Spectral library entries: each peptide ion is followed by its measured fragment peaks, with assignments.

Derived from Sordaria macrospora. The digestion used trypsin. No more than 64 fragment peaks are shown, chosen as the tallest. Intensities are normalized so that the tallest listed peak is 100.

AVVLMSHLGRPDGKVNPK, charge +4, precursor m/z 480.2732
143.118|51.4 a(2)
147.113|2.2 y(1)
169.133|5.8
171.113|17.5 b(2)
171.149|3.5 int. VV-CO
173.129|10.0
185.165|22.8 int. VL-CO
199.144|2.1 int. VV
201.123|3.7
213.160|15.3 int. VL
217.137|6.2 int. LM-CO
225.098|3.2 int. SH
244.166|13.5 y(2)
245.131|1.2 int. LM
270.181|2.1 b(3)
301.792|1.5
338.181|1.0 int. SHL
341.181|1.6 y(3)-NH3
356.139|2.6 int. MSH
358.209|3.7 y(3)
451.302|5.3
468.930|8.1 y(13)+++
504.253|1.3
539.289|1.9
577.322|2.7
581.316|3.1
581.833|2.0 y(11)-H2O++
642.395|6.2 y(6)
646.829|3.9
681.381|1.1
688.383|1.8
694.383|1.3
759.422|18.3
759.898|5.9 y(14)-NH3++
763.378|2.4
810.429|1.0
824.436|1.6
854.473|2.7 y(8)
894.421|2.9
937.513|3.0
1047.559|1.1
1049.573|1.5
1067.591|16.4 y(10)
1074.582|1.4
1106.580|1.7
1161.607|4.4
1178.604|2.6
1180.679|19.1 y(11)
1292.647|6.2
1299.730|2.0 y(12)-H2O
1317.739|32.2 y(12)
1386.755|8.4 y(13)-H2O
1404.769|52.4 y(13)
1504.793|3.5
1517.793|4.3 y(14)-H2O
1535.811|100.0 y(14)
1630.887|12.3 y(15)-H2O
1648.894|62.7 y(15)
1747.963|37.4 y(16)
Confidence in the match: confident